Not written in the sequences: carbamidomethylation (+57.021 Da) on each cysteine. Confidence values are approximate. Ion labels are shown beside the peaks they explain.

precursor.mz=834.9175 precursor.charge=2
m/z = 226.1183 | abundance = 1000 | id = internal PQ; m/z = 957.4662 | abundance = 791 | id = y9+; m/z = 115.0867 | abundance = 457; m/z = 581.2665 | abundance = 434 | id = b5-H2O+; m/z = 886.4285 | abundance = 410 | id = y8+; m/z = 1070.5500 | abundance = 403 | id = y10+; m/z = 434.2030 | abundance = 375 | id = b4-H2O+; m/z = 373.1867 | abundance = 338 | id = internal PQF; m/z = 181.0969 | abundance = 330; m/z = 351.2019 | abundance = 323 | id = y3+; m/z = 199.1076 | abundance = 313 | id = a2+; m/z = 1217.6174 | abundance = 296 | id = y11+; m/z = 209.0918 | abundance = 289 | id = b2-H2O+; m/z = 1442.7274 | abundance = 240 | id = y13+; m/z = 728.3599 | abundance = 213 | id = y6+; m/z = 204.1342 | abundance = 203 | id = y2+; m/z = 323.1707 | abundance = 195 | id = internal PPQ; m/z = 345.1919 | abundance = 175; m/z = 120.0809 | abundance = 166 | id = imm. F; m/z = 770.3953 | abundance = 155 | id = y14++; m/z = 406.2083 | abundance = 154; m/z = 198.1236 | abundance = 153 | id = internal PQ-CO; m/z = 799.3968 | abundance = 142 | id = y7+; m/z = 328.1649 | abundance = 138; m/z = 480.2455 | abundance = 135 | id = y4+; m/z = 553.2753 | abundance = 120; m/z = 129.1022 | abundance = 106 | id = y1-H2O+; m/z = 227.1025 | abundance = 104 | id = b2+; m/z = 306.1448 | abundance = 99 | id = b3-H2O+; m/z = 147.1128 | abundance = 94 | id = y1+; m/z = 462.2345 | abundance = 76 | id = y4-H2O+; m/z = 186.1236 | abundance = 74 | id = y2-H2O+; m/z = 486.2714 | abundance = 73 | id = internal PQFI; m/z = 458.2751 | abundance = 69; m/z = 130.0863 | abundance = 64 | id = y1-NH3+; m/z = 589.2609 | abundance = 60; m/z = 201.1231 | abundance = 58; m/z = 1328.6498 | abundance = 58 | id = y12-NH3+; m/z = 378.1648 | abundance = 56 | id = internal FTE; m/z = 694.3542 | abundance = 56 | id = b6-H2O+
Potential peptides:
1. EPPQFIASAFTEFGK (confidence 99%)
Mods: none
Molecular formula: C79H113N17O23
Calculated mass: 1667.8195 Da
Bonds covered: 12 of 14
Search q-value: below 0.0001
Source protein: Allantoate amidinohydrolase (allc, A0A8C4F4K5)
Residues: 42-56
Organism: Dicentrarchus labrax
Residues the ladder does not order: P3-Q4, F10-T11

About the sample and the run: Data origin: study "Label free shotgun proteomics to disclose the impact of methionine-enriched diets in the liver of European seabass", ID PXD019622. Species of origin: Dicentrarchus labrax. Peptides were produced with trypsin as the protease. Spectra from Q Exactive.